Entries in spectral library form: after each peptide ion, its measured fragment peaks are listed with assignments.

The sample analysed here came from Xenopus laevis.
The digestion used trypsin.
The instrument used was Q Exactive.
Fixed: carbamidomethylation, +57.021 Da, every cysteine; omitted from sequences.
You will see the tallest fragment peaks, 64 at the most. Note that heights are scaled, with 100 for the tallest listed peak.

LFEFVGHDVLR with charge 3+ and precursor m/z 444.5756
[120.0810, 100] Imm-F
[133.0861, 53]
[249.1236, 34] internal FE-CO
[233.1649, 27] a2
[696.3760, 26] y6
[175.1186, 21] y1
[277.1178, 21] internal FE
[502.2969, 17] y4
[111.0443, 15]
[231.1120, 14]
[320.1825, 13] y5 2+
[155.0702, 13]
[387.2695, 13] y3
[110.0717, 11] Imm-H
[219.1489, 10]
[177.1122, 10]
[243.1240, 6]
[235.1077, 6]
[795.4373, 6] y7
[639.3510, 5] y5
[199.0972, 5]
[359.0271, 5]
[332.1211, 5]
[331.1736, 4]
[113.0601, 4]
[129.1024, 4]
[341.0162, 4]
[95.0493, 4]
[398.2294, 4] y7 2+
[348.6915, 4] y6 2+
[158.0918, 4] y1-NH3
[192.1870, 3]
[137.0600, 3]
[369.4578, 3]
[195.1229, 3]
[99.0444, 3]
[270.9662, 3]
[285.1903, 3]
[261.1583, 3] b2
[583.2142, 3]
[151.0959, 3]
[131.0714, 3]
[104.5249, 3]
[271.1770, 3] y2-NH3
[180.4015, 2]
[177.0778, 2]
Assignment confidence: secure

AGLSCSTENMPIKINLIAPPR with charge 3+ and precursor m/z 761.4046
[1231.7883, 100] y11
[369.2244, 79] y3
[210.0253, 75]
[175.1191, 67] y1
[440.2633, 64] y4
[178.0530, 62]
[780.4739, 59] y7
[949.4406, 58]
[553.3463, 51] y5
[893.5598, 46] y8
[698.3552, 37]
[352.1981, 35] y3-NH3
[501.2463, 33]
[201.1235, 33]
[744.3502, 30]
[183.1492, 29]
[676.2831, 28]
[173.1286, 27]
[197.1287, 25]
[258.1444, 25] internal GLS
[369.1859, 25]
[666.4321, 25] y6
[1021.6729, 24]
[253.1769, 23]
[226.1187, 23]
[955.4587, 22]
[242.1501, 22] b3
[199.1808, 22]
[248.0699, 20]
[862.4128, 19]
[171.0765, 19]
[158.0926, 19] y1-NH3
[1062.5249, 18]
[211.1440, 18]
[339.2391, 18] internal PIK
[240.1343, 17] internal GLS-H2O
[897.5031, 16] y16 2+
[215.1388, 16]
[254.1598, 16] y2-H2O
[311.1714, 16] b4-H2O
[185.0917, 15]
[244.0929, 15]
[212.1031, 15]
[616.3962, 15] y11 2+
[171.1130, 15]
[233.0924, 15]
[228.1346, 14]
[226.0835, 14]
[232.1406, 14]
[157.0612, 14]
[329.1822, 14] b4
[181.0969, 14]
[345.1407, 14] internal TEN
[183.1131, 14]
[203.0661, 13]
[160.0430, 13]
[233.1273, 13]
[670.3654, 13]
[715.3362, 13]
[231.0964, 13]
[186.0877, 12]
[616.2842, 12]
[240.0980, 12]
[260.0857, 12]
Assignment confidence: secure

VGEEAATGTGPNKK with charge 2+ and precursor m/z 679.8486
[160.0431, 100]
[178.0534, 81]
[252.0361, 60]
[115.0217, 56]
[187.0716, 52]
[129.1028, 48] a2
[802.4413, 45] y8
[316.1137, 25] internal GEE
[157.0971, 24] b2
[873.4769, 21] y9
[251.0522, 19]
[102.0554, 17] Imm-E
[543.3239, 17] y5
[944.5052, 15] y10
[259.0934, 14]
[281.6021, 14]
[673.3607, 12]
[486.3049, 12] y4
[701.3867, 12] y7
[699.2245, 12]
[197.0178, 11]
[258.1431, 11] a3
[406.7814, 10]
[143.6057, 10]
[121.5550, 10]
Assignment confidence: secure